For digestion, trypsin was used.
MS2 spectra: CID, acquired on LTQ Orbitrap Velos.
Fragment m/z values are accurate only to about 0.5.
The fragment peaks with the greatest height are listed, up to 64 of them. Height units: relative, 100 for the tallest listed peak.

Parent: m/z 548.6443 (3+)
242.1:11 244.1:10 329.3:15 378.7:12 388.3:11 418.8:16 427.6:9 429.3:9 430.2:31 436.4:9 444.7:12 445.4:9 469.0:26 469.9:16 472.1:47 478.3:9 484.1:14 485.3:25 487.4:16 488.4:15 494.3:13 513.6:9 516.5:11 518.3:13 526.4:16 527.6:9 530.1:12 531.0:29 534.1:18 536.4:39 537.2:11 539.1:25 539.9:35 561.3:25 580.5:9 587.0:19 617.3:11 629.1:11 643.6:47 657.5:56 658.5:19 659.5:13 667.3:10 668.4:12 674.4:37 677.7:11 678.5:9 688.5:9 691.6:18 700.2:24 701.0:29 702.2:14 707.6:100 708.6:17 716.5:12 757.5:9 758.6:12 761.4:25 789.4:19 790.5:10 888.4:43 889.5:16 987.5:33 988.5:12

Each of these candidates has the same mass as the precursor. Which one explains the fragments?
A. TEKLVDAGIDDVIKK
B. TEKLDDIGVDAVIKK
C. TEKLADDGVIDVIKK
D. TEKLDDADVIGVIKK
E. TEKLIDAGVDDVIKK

D, that is, TEKLDDADVIGVIKK. In terms of matched b and y ions, the counts are 11 for A, 10 for B, 11 for C, 17 for D and 10 for E.

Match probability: 0.99
Identified fragments:
388.3 y3
487.4 y4
657.5 y6
436.4 y8^2+
587.0 y11^2+
643.6 y12^2+
707.6 y13^2+
888.4 b8
444.7 b8^2+
987.5 b9
494.3 b9^2+
629.1 b12^2+
526.4 y5-18
658.5 y6 M+1
889.5 b8 M+1
988.5 b9 M+1